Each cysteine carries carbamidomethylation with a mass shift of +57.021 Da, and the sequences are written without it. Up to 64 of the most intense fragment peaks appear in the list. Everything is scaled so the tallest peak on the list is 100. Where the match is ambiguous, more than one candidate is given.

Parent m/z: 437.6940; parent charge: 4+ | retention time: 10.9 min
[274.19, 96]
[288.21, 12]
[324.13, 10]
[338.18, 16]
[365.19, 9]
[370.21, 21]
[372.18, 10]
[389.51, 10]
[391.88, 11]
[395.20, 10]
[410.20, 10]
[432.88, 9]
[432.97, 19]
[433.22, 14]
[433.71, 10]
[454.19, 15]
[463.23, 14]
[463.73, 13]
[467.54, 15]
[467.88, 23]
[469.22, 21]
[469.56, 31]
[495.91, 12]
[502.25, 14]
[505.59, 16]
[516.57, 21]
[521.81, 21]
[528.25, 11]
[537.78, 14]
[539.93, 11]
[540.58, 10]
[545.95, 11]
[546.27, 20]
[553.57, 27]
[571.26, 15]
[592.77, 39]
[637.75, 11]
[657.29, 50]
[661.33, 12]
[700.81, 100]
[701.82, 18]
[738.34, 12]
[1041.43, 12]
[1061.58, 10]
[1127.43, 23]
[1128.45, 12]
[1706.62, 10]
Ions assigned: 274.19 y2 +VR, 395.20 y6++, 463.73 y7++ +H, 528.25 y8++ +E, 592.77 y9++ +E, 657.29 y10++ +E, 700.81 y11++ +S, 467.54 y11+++, 516.57 y12+++ +F, 467.88 y11+++ M+1
Best match: AEFSEEEHREDDVR (prob. 99%)
Chemical formula: C71H106N22O30; Monoisotopic mass: 1746.7445 Da; Bond coverage: 8 of 13; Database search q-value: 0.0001; Source protein: DNA 3'-5' helicase (MXAN_3472, Q1D6Q4); Protein positions: 518-531; Species: Myxococcus xanthus

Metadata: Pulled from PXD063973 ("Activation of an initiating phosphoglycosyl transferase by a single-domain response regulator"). Origin (species): Myxococcus xanthus DK 1622. Sample conditions: strain: DK1622 background; material: cells. The protease here was trypsin. Spectra from Orbitrap Exploris 480, fragmentation method HCD.